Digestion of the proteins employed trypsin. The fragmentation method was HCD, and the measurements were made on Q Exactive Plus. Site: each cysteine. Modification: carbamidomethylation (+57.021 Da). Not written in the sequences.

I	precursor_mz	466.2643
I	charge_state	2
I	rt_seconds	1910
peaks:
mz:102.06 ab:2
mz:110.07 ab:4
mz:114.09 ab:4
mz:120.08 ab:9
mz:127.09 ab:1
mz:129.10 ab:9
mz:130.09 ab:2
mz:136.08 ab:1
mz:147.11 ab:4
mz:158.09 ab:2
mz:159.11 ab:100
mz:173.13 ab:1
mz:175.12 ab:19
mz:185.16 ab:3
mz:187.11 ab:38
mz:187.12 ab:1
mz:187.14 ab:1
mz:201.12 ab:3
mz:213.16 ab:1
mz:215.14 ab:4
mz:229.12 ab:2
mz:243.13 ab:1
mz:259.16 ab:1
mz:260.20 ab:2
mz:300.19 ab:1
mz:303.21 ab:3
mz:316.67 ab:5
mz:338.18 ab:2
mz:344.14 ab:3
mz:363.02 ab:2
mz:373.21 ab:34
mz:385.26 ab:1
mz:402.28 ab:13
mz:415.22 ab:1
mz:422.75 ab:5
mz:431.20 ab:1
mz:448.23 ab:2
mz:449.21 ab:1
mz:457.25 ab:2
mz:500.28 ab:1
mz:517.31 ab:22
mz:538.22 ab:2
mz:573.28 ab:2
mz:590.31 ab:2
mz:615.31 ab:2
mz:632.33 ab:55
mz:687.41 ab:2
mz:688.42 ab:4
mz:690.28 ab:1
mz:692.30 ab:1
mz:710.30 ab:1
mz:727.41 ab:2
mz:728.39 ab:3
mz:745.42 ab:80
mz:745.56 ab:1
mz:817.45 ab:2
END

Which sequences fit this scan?
SVIDDVKR
P(correct): 0.99
Next best: none close

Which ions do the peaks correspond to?
158.09 -> y1-NH3; 159.11 -> a2; 175.12 -> y1; 185.16 -> VI-CO internal; 187.11 -> b2; 201.12 -> ID-CO internal; 213.16 -> VI internal; 229.12 -> ID internal; 259.16 -> y4++; 300.19 -> b3; 303.21 -> y2; 316.67 -> y5++; 344.14 -> IDD internal; 373.21 -> y6++; 385.26 -> y3-NH3; 402.28 -> y3; 415.22 -> b4; 422.75 -> y7++; 500.28 -> y4-NH3; 517.31 -> y4; 615.31 -> y5-NH3; 632.33 -> y5; 727.41 -> y6-H2O; 728.39 -> y6-NH3; 745.42 -> y6

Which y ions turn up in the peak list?
y1, y2, y3, y4, y5, y6 and y7.

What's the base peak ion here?
m/z 159.11 represents a2, namely the first 2 residues (SV), charge 1+, minus CO.